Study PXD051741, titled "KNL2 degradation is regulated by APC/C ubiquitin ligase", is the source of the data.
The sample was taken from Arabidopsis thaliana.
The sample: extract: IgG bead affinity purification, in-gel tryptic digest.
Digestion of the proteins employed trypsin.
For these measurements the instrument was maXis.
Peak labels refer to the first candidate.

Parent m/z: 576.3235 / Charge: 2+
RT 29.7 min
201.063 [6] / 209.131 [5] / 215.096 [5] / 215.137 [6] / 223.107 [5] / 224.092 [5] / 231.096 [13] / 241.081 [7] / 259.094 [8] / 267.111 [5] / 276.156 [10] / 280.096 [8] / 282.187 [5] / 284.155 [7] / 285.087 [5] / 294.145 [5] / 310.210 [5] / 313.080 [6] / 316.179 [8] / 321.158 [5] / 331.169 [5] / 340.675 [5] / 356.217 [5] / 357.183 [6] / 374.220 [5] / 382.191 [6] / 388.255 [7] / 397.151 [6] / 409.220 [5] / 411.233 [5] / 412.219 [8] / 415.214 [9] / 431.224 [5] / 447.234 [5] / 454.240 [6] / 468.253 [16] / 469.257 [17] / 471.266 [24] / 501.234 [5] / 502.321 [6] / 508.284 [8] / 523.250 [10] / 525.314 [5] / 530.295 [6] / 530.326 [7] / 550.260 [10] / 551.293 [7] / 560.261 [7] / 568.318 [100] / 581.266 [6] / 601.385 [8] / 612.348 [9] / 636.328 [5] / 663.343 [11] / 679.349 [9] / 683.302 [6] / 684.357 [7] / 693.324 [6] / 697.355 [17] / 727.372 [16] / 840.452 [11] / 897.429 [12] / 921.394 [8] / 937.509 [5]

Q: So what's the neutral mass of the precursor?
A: By the relation M = (m/z − 1.00728) × 2, M is 1150.632 Da.

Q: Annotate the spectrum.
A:
388.255 → y4
525.314 → y5 +H
612.348 → y6 +S
727.372 → y7 +D
840.452 → y8 +L
937.509 → y9 +P
469.257 → y9^2+
215.137 → b2 +LT
508.284 → y5-NH3
412.219 → y8-NH3^2+

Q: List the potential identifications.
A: {"LTPLDSHLAGK": "99%"}

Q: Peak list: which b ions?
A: b2.

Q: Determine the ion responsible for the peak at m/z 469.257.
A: The ion y9^2+ accounts for m/z 469.257: the last 9 residues (PLDSHLAGK), charge 2+.